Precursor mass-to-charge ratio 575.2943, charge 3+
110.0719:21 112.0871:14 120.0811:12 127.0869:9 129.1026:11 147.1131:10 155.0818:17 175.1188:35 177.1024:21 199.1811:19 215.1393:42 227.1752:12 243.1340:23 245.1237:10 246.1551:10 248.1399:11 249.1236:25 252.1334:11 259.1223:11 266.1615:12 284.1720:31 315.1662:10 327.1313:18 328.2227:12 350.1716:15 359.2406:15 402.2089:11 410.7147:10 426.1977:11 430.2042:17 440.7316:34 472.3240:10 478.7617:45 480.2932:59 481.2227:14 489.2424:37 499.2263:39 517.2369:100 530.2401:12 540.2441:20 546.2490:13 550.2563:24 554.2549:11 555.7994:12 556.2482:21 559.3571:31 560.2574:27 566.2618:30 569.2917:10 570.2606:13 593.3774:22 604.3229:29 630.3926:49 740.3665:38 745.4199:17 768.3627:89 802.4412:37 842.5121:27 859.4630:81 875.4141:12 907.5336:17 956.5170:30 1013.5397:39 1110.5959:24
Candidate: (+57.02)-RSESPPGPGGDASLLAR (favoured)
Measured neutral mass: 1722.861 Da
Peak identities:
R-NH3 immonium: 112.0871
internal PG-CO: 127.0869
internal PG: 155.0818
y1: 175.1188
internal LL-CO: 199.1811
internal LL: 227.1752
y2: 246.1551
internal PPG: 252.1334
b4²⁺: 259.1223
internal PGGD: 327.1313
y3: 359.2406
a3: 402.2089
b3: 430.2042
y4: 472.3240
y10²⁺: 478.7617
b10-H2O²⁺: 481.2227
a4: 489.2424
b4-H2O: 499.2263
b4: 517.2369
y12²⁺: 555.7994
y5: 559.3571
p-H2O³⁺: 569.2917
y13²⁺: 604.3229
y6: 630.3926
a7: 740.3665
y7: 745.4199
b7: 768.3627
y8: 802.4412
y9: 859.4630
y10: 956.5170
y11: 1013.5397
y12: 1110.5959

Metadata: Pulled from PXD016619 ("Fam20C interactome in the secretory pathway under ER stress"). Biological source: Homo sapiens. Experimental condition: strain: HepG2; material: cells; genotype: FLAG-tagged Fam20C overexpression; extract: anti-FLAG immunoprecipitation, in-gel digest. The digestion used trypsin. Recorded with HCD fragmentation (instrument: Q Exactive).